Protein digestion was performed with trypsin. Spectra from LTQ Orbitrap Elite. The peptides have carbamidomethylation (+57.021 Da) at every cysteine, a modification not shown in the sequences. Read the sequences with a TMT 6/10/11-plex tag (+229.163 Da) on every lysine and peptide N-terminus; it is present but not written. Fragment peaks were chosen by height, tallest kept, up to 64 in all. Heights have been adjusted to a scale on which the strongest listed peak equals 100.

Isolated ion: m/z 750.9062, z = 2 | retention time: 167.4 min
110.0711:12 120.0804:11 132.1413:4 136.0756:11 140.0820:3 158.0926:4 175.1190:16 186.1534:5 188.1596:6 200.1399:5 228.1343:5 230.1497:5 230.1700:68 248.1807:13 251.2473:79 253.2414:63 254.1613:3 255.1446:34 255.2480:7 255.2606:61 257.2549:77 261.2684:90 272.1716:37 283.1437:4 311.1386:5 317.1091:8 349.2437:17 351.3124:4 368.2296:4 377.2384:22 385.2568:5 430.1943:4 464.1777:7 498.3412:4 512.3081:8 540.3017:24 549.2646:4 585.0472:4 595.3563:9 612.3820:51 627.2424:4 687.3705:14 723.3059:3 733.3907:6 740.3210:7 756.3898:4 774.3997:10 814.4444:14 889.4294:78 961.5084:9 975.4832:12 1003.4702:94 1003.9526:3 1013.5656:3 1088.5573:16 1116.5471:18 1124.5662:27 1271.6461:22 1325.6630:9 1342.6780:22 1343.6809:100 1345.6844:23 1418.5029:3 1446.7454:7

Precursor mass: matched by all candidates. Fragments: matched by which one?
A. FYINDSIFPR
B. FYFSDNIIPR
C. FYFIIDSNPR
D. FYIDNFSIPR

It's B: FYFSDNIIPR. Tally of matched b and y ions: 6 for A, 15 for B, 8 for C and 9 for D.

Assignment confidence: 99%
Peak annotations: y1 = 175.1190, y2 = 272.1716, y3 = 385.2568, y4 = 498.3412, y5 = 612.3820, y7 = 814.4444, y8 = 961.5084, y9 = 1124.5662, b1 = 377.2384, b2 = 540.3017, b3 = 687.3705, b4 = 774.3997, b5 = 889.4294, b6 = 1003.4702, b7 = 1116.5471, y1-NH3 = 158.0926, y2-H2O = 254.1613, y2-NH3 = 255.1446, y3-NH3 = 368.2296, y5-NH3 = 595.3563, b4-H2O = 756.3898, a1 = 349.2437, a2 = 512.3081, a6 = 975.4832, a7 = 1088.5573, int NI-CO = 200.1399, int NI = 228.1343, int YF-CO = 283.1437, int YF = 311.1386, int SDN = 317.1091, int SDNI = 430.1943, int FSDN = 464.1777, Imm-F = 120.0804, Imm-Y = 136.0756, cleaved tag = 230.1700